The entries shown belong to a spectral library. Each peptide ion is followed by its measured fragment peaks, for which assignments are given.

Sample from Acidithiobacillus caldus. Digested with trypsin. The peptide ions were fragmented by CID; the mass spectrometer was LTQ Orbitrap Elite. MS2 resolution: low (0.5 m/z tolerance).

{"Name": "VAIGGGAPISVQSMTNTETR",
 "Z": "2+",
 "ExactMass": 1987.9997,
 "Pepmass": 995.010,
 "peakList": [[413.20,6.2],[416.30,5.3],[427.35,5.1,"a6"],[466.18,20.5],[467.30,3.5],[481.27,4.4],[498.26,7.4,"a7"],[508.28,8.5,"b7-H2O"],[526.32,11.5,"b7"],[579.26,15.9],[580.24,4.5],[586.39,4.1],[587.29,3.5],[605.32,3.3,"b8-H2O"],[620.32,6.1,"y5"],[692.39,6.1],[694.36,4.1],[721.35,14.4,"y6"],[732.50,12.5,"y13^2"],[736.44,9.3,"b9"],[749.39,15.6],[750.39,4.7],[758.40,14.5],[772.48,4.7],[779.40,4.2],[810.69,3.5],[811.45,6.4],[815.88,3.8,"y16-H2O^2"],[844.65,3.9],[850.53,5.4],[852.37,4.6,"y7"],[853.48,15.1,"y17^2"],[874.47,4.1],[901.37,3.9],[904.50,4.9,"b11-H2O"],[910.14,22.0,"y18^2"],[922.42,8.0,"y8-NH3 or b11"],[939.45,18.0,"y8"],[940.60,3.7,"y8+i"],[950.51,3.5],[951.52,50.5],[952.56,24.4],[965.78,8.7],[973.68,7.9],[976.51,13.7],[977.50,38.2],[978.51,13.1],[985.74,14.9],[1003.58,3.6],[1049.34,3.4],[1050.56,9.9,"b12"],[1067.47,31.0,"y9"],[1068.68,5.0],[1131.54,5.1],[1166.57,13.0,"y10"],[1218.54,15.2],[1253.60,37.1,"y11"],[1254.57,7.1,"y11+i"],[1446.70,4.6,"y13-NH3"],[1463.72,100.0,"y13"],[1464.69,25.4,"y13+i"],[1515.76,9.6],[1534.72,4.2,"y14"],[1705.95,3.6,"y17"]]}
Chance of being right: 99%

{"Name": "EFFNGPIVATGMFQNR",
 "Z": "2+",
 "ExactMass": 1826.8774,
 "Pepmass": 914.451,
 "peakList": [[386.15,6.7],[485.38,8.2],[556.27,12.2],[564.28,11.3,"y4"],[568.29,9.2],[655.31,6.5],[681.44,7.6],[740.48,10.6],[742.35,6.0],[752.36,22.1,"y6"],[767.64,8.1],[770.39,6.1],[776.44,12.0,"y14^2"],[787.39,6.6,"b7-H2O"],[788.41,7.7,"b7-NH3"],[812.77,7.1],[814.82,10.9],[819.05,26.0],[819.81,7.1],[830.81,16.7],[853.42,27.1,"y7"],[857.42,7.5],[858.45,10.0],[859.52,8.9],[861.59,14.6],[862.37,7.7],[868.70,15.0],[869.63,9.3],[878.47,6.1],[883.68,11.8],[884.51,9.0],[886.41,11.6,"b8-H2O"],[887.47,16.2,"b8-NH3"],[891.83,11.1],[892.66,20.6],[893.61,7.6],[894.28,13.3],[894.98,9.3],[896.47,23.7],[897.19,6.5],[899.10,61.8],[899.84,62.2],[904.93,22.7],[905.66,8.5,"precursor-H2O^2"],[906.29,11.8],[924.41,54.0,"y8"],[943.55,7.9],[944.58,6.0],[955.06,8.4],[969.61,6.0],[975.43,7.2,"b9"],[1023.51,24.7,"y9"],[1086.51,8.7],[1100.38,14.6],[1137.54,7.2],[1219.40,12.0],[1227.84,100.0],[1228.63,76.1],[1229.62,22.5],[1233.75,20.5,"y11"],[1238.55,7.3],[1263.60,7.5],[1290.66,13.3,"y12"],[1582.83,9.8]]}
Chance of being right: 99%